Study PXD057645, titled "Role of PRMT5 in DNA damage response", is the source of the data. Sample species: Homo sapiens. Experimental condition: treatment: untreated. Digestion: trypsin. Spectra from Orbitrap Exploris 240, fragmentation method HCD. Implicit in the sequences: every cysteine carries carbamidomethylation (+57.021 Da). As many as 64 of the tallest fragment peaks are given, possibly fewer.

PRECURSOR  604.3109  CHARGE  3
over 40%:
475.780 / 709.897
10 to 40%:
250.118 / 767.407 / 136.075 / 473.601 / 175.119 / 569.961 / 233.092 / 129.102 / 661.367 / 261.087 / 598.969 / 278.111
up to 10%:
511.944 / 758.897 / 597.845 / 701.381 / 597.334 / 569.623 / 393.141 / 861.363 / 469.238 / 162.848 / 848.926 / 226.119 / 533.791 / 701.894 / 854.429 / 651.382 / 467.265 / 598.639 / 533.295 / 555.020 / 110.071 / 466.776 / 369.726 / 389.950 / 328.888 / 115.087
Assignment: NYDPQKDKRFSGTVR (99%)
Intensity explained: 80% | Measured neutral mass: 1809.911 Da
Matched peaks: imm. Y 136.075; y1 175.119; PQ internal 226.119; a2 250.118; b2-NH3 261.087; b2 278.111; b3 393.141; y8-H2O++ 466.776; y8-NH3++ 467.265; DPQK internal 469.238; y12+++ 473.601; y8++ 475.780; y13+++ 511.944; y9++ 533.295; y10++ 597.334; precursor-NH3+++ 598.639; precursor-NH3+++ iso1 598.969; y11++ 661.367; y12-NH3++ 701.381; y12++ 709.897; y13-NH3++ 758.897; y13++ 767.407; y14++ 848.926; b7 861.363